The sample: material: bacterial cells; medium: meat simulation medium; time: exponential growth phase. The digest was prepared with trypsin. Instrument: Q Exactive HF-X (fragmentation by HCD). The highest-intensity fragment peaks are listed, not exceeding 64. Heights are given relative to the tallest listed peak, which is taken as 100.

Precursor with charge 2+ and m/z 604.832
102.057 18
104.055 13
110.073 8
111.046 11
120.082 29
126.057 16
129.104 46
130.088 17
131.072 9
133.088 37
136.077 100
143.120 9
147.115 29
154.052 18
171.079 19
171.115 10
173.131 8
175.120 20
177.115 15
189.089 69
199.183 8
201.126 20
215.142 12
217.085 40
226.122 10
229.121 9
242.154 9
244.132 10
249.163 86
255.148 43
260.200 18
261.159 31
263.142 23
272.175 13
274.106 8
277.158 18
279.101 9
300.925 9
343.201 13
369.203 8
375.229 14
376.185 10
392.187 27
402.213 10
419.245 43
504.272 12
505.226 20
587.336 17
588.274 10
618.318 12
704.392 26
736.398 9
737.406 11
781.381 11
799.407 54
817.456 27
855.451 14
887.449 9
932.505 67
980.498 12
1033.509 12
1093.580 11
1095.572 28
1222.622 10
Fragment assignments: 136.077: imm Y, 249.163: a2, 932.505: y8, 129.104: y1-H2O, 147.115: y1, 1095.572: y9, 392.187: b3, 704.392: y6, 260.200: y2, 277.158: b2, 102.057: imm E, 130.088: y1-NH3, 375.229: y3, 504.272: y4
Rank 1: IYDLTVEDLK
Confidence: near certain
PTMs: none
Monoisotopic mass: 1207.6336 Da
Explained intensity: 37%
Cleavages seen: 8 of 9
Residues whose order the peaks leave open: T5-V6
Further peaks fit a co-eluting peptide: SEGFIRDVEYIEDNK [z=3] - 217.085: b2, 261.159: y2, 274.106: b3, 376.185: y3, 618.318: y5, 781.381: y6, 1033.509: b9